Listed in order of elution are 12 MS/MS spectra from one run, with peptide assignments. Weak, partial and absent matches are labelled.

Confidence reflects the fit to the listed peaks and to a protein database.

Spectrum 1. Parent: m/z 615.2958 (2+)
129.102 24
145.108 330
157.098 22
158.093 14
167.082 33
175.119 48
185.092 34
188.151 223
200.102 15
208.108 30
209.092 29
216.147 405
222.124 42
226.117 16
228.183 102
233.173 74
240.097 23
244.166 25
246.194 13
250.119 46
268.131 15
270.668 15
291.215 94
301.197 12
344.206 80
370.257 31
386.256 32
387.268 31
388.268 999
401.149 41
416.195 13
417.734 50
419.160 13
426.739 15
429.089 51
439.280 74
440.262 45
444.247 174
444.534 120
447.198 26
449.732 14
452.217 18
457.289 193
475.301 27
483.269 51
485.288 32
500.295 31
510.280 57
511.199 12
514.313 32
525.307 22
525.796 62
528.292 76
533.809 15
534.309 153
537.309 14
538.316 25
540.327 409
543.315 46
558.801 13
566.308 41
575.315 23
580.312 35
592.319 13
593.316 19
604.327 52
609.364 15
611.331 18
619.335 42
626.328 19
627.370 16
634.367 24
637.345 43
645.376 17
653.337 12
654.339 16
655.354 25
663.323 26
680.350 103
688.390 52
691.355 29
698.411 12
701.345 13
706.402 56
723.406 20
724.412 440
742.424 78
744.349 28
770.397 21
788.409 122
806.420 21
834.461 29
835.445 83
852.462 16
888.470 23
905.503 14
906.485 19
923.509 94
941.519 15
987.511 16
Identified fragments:
  145.11 cleaved tag
  188.15 a1
  216.15 b1
  291.22 y1
  344.21 b2
  370.26 y2-H2O
  388.27 y2
  457.29 y3-H3PO4
  500.30 a4
  510.28 b4-H2O
  528.29 b4
  566.31 parent-H3PO4++
  604.33 y4-H3PO4
  611.33 b5-CH4SO
  691.36 y5-H3PO4
  744.35 b6-H3PO4
  788.41 y6-H3PO4
Putative IDs: {"(+144.10)-AQPSM(+15.99)S(+79.97)PK(+144.10)": "high, 95%"}

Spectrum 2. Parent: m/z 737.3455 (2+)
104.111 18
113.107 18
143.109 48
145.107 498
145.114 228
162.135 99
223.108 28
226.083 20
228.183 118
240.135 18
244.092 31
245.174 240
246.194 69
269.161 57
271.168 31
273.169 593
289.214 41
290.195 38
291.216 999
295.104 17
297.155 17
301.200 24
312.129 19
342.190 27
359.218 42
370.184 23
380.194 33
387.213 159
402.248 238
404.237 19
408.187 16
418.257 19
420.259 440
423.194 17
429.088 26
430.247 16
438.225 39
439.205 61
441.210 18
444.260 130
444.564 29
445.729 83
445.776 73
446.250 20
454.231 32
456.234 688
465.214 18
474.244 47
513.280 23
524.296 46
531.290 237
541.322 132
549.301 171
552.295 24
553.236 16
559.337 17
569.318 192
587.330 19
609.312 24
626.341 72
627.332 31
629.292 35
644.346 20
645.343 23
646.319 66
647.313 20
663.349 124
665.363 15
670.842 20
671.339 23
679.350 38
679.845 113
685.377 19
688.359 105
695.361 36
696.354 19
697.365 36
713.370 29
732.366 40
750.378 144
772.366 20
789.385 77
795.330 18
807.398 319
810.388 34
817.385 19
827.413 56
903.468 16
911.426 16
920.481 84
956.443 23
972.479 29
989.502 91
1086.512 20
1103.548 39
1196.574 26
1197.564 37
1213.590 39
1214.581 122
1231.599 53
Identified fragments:
  226.08 int(NE-H2O)
  244.09 int(NE)
  245.17 a1
  273.17 b1
  291.22 y1
  359.22 a2
  370.18 b2-NH3
  387.21 b2
  402.25 y2-H2O
  420.26 y2
  456.23 b3-H3PO4
  531.29 y3-H2O
  549.30 y3
  569.32 b4-H3PO4
  626.34 b5-H3PO4
  646.32 y4-NH3
  663.35 y4
  688.36 parent-H3PO4++
  713.37 b6-H3PO4
  732.37 y5-H2O
  750.38 y5
  789.39 y6-H2O
  807.40 y6
  827.41 b7-H3PO4
  920.48 y7
  989.50 y8-H3PO4
  1103.55 y9-H3PO4
Putative IDs: {"(+144.10)-QNS(+79.97)LGSNEEK(+144.10)": "very high, 98%"}

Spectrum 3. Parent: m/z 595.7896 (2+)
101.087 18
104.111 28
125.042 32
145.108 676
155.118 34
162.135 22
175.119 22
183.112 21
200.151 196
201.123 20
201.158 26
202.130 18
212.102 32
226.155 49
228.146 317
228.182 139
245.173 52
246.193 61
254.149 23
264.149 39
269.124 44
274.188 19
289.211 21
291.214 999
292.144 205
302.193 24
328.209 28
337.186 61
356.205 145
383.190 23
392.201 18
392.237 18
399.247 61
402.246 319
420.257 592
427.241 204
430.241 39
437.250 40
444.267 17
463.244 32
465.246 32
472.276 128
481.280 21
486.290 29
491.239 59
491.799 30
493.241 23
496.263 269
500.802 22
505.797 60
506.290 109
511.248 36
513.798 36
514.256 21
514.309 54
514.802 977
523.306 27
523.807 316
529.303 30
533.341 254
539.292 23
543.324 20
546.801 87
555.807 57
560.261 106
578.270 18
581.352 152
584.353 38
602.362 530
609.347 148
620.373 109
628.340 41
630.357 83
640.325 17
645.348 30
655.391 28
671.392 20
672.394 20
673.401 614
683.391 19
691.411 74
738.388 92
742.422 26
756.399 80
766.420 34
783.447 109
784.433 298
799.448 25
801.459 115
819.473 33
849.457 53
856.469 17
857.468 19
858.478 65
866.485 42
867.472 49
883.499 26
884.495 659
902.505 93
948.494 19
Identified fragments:
  145.11 cleaved tag
  264.15 a1
  274.19 y1-NH3
  291.21 y1
  292.14 b1
  356.21 b2-CH4SO
  402.25 y2-H2O
  420.26 y2
  427.24 b3-CH4SO
  463.24 a3
  491.24 b3
  533.34 y3
  546.80 parent-H3PO4++
  560.26 b4-H3PO4
  602.36 y4-H3PO4
  673.40 y5-H3PO4
  801.46 y6-H3PO4
Putative IDs: {"(+144.10)-M(+15.99)QAS(+79.97)IEK(+144.10)": "very high, 99%"}

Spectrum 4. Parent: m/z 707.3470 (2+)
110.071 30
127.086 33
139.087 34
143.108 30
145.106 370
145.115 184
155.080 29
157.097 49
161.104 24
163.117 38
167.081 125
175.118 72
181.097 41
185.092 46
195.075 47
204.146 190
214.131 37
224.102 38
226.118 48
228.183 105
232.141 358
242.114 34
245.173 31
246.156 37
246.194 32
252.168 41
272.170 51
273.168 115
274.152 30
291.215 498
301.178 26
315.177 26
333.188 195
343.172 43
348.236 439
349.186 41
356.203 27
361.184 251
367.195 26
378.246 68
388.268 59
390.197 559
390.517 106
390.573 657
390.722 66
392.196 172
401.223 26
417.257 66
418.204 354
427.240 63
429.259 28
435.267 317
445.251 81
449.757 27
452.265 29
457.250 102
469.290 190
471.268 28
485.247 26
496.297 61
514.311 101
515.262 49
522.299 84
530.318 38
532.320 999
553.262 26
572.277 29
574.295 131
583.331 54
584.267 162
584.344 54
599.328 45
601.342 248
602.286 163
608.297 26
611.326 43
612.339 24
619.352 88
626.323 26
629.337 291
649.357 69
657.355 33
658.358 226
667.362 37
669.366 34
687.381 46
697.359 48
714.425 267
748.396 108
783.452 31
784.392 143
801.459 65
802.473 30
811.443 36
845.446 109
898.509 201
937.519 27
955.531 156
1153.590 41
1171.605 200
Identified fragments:
  127.09 int(GP-CO)
  155.08 int(GP)
  157.10 int(PS-CO)
  167.08 int(PS-H2O)
  185.09 int(PS)
  204.15 a1
  224.10 int(GPS-H2O)
  232.14 b1
  242.11 int(GPS)
  291.22 y1
  301.18 y5-H3PO4++
  333.19 a2
  343.17 b2-H2O
  348.24 y2
  361.18 b2
  417.26 y3-H2O
  418.20 b3
  435.27 y3
  449.76 y8-H3PO4++
  514.31 y4-H2O
  515.26 b4
  532.32 y4
  574.30 a5
  601.34 y5-H3PO4
  602.29 b5
  658.36 parent-H3PO4++
  697.36 b6-H2O
  714.43 y6-H3PO4
  784.39 b7-H3PO4
  801.46 y7-H3PO4
  898.51 y8-H3PO4
  955.53 y9-H3PO4
Putative IDs: {"(+144.10)-SEGPSLS(+79.97)PSGK(+144.10)": "very high, 99%"}

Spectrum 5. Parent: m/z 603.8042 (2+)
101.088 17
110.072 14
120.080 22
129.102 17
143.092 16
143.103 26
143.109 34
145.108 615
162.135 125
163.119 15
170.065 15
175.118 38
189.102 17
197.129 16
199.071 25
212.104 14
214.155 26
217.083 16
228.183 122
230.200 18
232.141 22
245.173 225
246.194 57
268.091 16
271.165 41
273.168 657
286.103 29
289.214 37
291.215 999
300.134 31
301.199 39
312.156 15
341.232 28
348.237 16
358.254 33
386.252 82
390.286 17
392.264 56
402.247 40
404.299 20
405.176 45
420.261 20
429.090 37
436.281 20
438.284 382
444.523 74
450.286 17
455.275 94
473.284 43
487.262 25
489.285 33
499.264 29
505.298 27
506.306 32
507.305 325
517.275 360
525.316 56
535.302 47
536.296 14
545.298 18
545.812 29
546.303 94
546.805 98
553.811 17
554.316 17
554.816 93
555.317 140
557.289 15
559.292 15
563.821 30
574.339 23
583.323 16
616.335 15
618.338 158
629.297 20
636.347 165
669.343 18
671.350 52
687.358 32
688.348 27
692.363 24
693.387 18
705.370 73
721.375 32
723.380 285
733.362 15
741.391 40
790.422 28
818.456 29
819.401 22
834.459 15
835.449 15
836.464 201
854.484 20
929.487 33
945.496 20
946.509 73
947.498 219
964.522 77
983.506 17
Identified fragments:
  120.08 Imm-F
  145.11 cleaved tag
  199.07 int(SE-H2O)
  217.08 int(SE)
  245.17 a1
  273.17 b1
  291.22 y1
  358.25 a2
  386.25 b2
  438.28 y2
  455.28 b3-H2O
  473.28 b3
  507.31 y3-H3PO4
  554.82 parent-H3PO4++
  636.35 y4-H3PO4
  671.35 b5-H3PO4
  723.38 y5-H3PO4
  836.46 y6-H3PO4
Putative IDs: {"(+144.10)-QLSES(+79.97)FK(+144.10)": "high, 85%", "(+144.10)-QLS(+79.97)ESFK(+144.10)": "very low, 15%"}
Localization is not certain.

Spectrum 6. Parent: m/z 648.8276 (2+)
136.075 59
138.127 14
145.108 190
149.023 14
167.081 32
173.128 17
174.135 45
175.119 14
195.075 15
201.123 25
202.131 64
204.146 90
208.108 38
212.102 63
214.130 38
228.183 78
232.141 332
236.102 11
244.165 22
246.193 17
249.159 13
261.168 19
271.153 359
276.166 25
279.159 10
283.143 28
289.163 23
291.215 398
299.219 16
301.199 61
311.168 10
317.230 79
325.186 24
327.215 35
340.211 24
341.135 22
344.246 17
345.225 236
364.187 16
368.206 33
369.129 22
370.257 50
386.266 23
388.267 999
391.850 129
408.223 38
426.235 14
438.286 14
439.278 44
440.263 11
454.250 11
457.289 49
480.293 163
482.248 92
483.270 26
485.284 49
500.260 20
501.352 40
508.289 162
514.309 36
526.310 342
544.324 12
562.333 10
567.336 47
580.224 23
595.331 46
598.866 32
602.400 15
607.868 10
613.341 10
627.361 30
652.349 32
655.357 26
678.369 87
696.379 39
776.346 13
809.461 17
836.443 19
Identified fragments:
  136.08 Imm-Y
  145.11 cleaved tag
  204.15 a1
  232.14 b1
  291.22 y1
  317.23 a2
  327.22 b2-H2O
  345.23 b2
  370.26 y2-H2O
  388.27 y2
  457.29 y3-H3PO4
  480.29 a3
  508.29 b3
  544.32 y4-H3PO4
  627.36 a4
  655.36 b4
Putative IDs: {"(+144.10)-SIYFSS(+79.97)PK(+144.10)": "high, 90%", "(+144.10)-SIYFS(+79.97)SPK(+144.10)": "very low, 5%"}
Localization is not certain.

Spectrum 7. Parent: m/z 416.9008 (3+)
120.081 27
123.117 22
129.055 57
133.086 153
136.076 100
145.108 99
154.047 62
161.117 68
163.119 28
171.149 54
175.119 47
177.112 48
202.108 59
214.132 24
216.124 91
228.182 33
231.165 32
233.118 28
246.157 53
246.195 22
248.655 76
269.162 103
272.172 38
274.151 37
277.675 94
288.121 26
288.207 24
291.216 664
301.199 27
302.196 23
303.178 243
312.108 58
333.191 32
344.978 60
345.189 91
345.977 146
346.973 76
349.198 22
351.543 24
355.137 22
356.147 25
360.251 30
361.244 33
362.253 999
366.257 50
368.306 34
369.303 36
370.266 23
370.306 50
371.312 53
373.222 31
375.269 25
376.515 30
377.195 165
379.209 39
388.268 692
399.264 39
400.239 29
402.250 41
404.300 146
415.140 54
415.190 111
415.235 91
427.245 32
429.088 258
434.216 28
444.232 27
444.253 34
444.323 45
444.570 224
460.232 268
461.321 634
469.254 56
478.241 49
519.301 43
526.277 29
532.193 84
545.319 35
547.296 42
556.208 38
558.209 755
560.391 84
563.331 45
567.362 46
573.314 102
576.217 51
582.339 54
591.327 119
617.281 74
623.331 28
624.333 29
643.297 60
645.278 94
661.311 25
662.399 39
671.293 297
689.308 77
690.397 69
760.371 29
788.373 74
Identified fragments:
  136.08 Imm-Y
  145.11 cleaved tag
  231.17 y3++
  291.22 y1
  312.11 b1
  362.25 y2
  377.20 b2-H3PO4
  461.32 y3
  478.24 b3-H3PO4
  558.21 b3-H2O
  560.39 y4
  576.22 b3
  591.33 b4-H3PO4
  661.31 a4
  671.29 b4-H2O
  689.31 b4
  690.40 b5-H3PO4
  788.37 b5
Putative IDs: {"(+144.10)-S(+79.97)YTLVVAK(+144.10)": "very high, 99%"}

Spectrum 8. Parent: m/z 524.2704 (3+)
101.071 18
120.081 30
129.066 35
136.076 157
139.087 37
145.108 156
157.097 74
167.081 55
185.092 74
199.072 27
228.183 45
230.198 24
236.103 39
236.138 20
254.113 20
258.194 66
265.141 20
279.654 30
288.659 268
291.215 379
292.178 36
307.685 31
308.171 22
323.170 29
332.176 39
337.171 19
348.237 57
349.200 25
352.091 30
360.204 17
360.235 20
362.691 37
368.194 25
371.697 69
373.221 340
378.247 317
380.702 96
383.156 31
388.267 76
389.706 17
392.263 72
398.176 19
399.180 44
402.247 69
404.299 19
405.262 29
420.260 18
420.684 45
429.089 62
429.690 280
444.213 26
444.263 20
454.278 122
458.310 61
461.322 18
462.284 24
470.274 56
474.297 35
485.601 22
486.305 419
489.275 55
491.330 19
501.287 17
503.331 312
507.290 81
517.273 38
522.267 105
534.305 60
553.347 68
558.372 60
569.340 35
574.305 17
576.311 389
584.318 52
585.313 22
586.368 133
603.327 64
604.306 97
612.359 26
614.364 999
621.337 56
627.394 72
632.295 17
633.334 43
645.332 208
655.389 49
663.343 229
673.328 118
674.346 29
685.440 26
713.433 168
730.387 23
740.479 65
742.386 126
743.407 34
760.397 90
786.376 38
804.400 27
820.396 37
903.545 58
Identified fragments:
  101.07 Imm-Q
  145.11 cleaved tag
  157.10 int(PS-CO)
  167.08 int(PS-H2O)
  185.09 int(PS)
  230.20 a1
  258.19 b1
  288.66 y4-H3PO4++
  291.22 y1
  332.18 y5-H3PO4++
  352.09 int(PSS(+79.97))
  360.24 y2-H2O
  373.22 b2
  378.25 y2
  380.70 y6-H3PO4++
  420.68 y6-H2O++
  429.69 y6++
  458.31 a3
  486.31 b3
  489.28 y3-H2O
  507.29 y3
  576.31 y4-H3PO4
  586.37 a4
  614.36 b4
  663.34 y5-H3PO4
  685.44 a5
  713.43 b5
  760.40 y6-H3PO4
Putative IDs: {"(+144.10)-IDLQVPSS(+79.97)ESK(+144.10)": "high, 95%"}

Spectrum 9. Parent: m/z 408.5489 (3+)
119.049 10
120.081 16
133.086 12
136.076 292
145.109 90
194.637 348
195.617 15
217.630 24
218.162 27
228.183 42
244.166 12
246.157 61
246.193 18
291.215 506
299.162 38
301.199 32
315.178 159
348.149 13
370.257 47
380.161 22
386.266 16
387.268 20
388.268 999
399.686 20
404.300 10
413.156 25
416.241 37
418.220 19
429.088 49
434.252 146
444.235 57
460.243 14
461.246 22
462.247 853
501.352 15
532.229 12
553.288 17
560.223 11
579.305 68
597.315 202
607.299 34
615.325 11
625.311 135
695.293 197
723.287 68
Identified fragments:
  120.08 Imm-F
  136.08 Imm-Y
  145.11 cleaved tag
  194.64 y2++
  218.16 a1
  246.16 b1
  291.22 y1
  315.18 b2-H3PO4
  370.26 y2-H2O
  388.27 y2
  413.16 b2
  462.25 b3-H3PO4
  501.35 y3
  532.23 a3
  560.22 b3
  625.31 b4-H3PO4
  695.29 a4
  723.29 b4
Putative IDs: {"(+144.10)-TS(+79.97)FYLPK(+144.10)": "very high, 98%"}

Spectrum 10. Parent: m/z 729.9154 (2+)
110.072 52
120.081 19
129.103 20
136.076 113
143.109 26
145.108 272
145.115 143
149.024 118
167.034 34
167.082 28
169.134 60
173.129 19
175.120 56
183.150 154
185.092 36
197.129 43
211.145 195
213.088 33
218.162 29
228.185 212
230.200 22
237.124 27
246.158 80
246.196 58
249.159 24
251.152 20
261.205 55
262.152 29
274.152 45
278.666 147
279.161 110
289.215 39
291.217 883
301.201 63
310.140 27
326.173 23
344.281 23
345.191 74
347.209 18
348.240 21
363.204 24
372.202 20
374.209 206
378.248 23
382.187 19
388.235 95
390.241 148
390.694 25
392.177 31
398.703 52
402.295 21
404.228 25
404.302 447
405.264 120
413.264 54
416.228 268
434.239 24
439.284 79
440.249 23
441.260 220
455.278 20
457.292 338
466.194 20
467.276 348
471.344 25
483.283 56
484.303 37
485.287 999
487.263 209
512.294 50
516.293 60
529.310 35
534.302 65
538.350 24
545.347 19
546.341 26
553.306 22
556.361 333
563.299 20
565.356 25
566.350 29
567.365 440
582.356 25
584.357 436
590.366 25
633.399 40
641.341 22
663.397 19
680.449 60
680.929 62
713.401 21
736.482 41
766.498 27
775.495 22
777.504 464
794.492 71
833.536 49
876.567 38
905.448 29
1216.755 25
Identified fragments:
  136.08 Imm-Y
  169.13 int(VP-CO)
  183.15 int(PI-CO)
  197.13 int(VP)
  211.15 int(PI)
  213.09 b2-H3PO4
  291.22 y1
  374.21 int(PIY)
  390.24 int(IYL)
  404.30 y2
  485.29 b3-H3PO4
  567.37 y3
  584.36 b4-H3PO4
  680.45 y4
  680.93 parent-H3PO4++
  777.50 y5
  794.49 b6-H3PO4
  876.57 y6
Putative IDs: {"(+42.01)-S(+79.97)TK(+144.10)VPIYLK(+144.10)": "moderate, 70%", "(+42.01)-ST(+79.97)K(+144.10)VPIYLK(+144.10)": "very low, 30%"}
Localization is not certain.

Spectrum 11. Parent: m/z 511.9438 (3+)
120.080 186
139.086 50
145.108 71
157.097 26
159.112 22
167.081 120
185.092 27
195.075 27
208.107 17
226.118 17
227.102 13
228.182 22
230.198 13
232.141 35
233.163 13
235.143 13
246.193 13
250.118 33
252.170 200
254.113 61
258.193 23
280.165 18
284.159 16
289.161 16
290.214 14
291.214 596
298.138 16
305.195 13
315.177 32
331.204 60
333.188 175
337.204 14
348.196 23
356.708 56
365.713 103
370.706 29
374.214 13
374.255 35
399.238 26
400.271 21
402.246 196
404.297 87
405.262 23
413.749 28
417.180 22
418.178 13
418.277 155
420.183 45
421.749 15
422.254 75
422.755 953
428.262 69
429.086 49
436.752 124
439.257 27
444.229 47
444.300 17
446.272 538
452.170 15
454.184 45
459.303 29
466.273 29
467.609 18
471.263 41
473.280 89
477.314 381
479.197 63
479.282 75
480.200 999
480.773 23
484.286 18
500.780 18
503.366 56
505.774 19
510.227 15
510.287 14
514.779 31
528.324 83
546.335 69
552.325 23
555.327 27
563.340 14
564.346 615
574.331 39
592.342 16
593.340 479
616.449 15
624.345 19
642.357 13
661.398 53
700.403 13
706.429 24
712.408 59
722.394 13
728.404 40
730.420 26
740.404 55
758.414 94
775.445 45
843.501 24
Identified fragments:
  120.08 Imm-F
  145.11 cleaved tag
  157.10 int(PS-CO)
  167.08 int(PS-H2O)
  185.09 int(PS)
  232.14 b1
  291.21 y1
  305.20 a2
  315.18 b2-H2O
  331.20 y5++
  333.19 b2
  365.71 y6-H3PO4++
  418.28 a3
  422.25 y7-H3PO4++
  428.26 b3-H2O
  446.27 b3
  459.30 y3-H2O
  477.31 y3
  479.28 parent-H3PO4+++
  546.34 y4-H2O
  564.35 y4
  593.34 b4
  661.40 y5
  706.43 b5
  730.42 y6-H3PO4
  775.45 b6-H3PO4
  843.50 y7-H3PO4
Putative IDs: {"(+144.10)-STIFIS(+79.97)PSSVK(+144.10)": "very high, 99%"}

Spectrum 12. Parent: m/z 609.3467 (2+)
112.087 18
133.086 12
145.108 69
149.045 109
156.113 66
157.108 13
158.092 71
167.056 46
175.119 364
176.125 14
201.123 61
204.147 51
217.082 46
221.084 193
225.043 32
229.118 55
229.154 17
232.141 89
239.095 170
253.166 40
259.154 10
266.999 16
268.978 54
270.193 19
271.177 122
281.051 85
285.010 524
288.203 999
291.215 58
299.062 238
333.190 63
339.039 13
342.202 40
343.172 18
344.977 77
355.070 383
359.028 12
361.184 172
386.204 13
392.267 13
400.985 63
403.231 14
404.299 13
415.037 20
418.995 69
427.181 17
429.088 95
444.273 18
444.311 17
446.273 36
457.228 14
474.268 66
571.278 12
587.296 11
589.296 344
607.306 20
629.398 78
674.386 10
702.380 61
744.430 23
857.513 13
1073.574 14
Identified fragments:
  112.09 Imm-R-NH3
  145.11 cleaved tag
  157.11 y1-H2O
  158.09 y1-NH3
  175.12 y1
  176.13 y1 iso1
  201.12 int(ID-CO)
  204.15 a1
  229.12 int(ID)
  232.14 b1
  270.19 y2-H2O
  271.18 y2-NH3
  288.20 y2
  333.19 a2
  342.20 int(IDL)
  343.17 b2-H2O
  361.18 b2
  386.20 y3-NH3
  403.23 y3
  446.27 a3
  457.23 int(DLLD)
  474.27 b3
  589.30 b4
  629.40 y5
  674.39 a5
  702.38 b5
  744.43 y6
  857.51 y7
Putative IDs: {"(+144.10)-SEIDLLDIR": "very high, 99%"}

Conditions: Sample species: Homo sapiens. The sample: strain: HCT116; material: cells; extract: IMAC phosphopeptide enrichment; itraq mix: metastatic clone (116, 117) and non-metastatic parent clone (114, 115). Peptides were generated by digestion with trypsin. Spectra were acquired on LTQ Orbitrap Velos.